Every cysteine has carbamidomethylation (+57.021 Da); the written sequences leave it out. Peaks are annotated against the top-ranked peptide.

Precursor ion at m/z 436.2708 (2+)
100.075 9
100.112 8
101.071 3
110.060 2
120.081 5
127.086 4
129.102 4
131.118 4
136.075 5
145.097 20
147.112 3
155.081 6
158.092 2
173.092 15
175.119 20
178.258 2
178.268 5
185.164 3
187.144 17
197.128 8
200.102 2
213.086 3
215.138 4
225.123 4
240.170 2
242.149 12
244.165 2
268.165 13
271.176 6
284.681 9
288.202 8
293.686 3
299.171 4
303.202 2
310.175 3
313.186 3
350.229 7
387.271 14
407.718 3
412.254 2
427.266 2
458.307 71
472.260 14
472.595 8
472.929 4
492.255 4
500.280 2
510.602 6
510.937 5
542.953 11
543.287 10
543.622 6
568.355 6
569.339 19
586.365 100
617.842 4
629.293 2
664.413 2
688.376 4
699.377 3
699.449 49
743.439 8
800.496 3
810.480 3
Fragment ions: 101.07 is imm. Q, 145.10 is a2+, 155.08 is b2-H2O+, 158.09 is y1-NH3+, 173.09 is b2+, 175.12 is y1+, 187.14 is internal TI-CO, 197.13 is internal TI-H2O, 200.10 is internal QA, 215.14 is internal TI, 242.15 is internal IQ, 268.17 is b3-H2O+, 271.18 is y2-NH3+, 288.20 is y2+, 293.69 is y5++, 299.17 is internal QAV, 313.19 is internal IQA, 350.23 is y6++, 387.27 is y3+, 412.25 is internal IQAV, 427.27 is precursor-H2O++, 458.31 is y4+, 569.34 is y5-NH3+, 586.37 is y5+, 699.45 is y6+, 800.50 is y7+
Proposed sequence: ATIQAVLR [high]
Formula: C38H70N12O11 | Monoisotopic mass: 870.5287 Da | Error: -1.9 ppm | Intensity explained: 69% | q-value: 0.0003 | Protein match: AP-2 complex subunit alpha (AP2A1, A0A2I3LTA7) | Neutral mass: 870.527 Da | Residues whose order the peaks leave open: none

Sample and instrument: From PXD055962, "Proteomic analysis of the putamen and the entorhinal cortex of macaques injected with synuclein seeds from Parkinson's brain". Conditions of this sample: organism: Papio (baboon). Enzymatic digestion was performed using trypsin. The mass spectrometer used was Orbitrap Fusion Lumos, with HCD as the fragmentation method.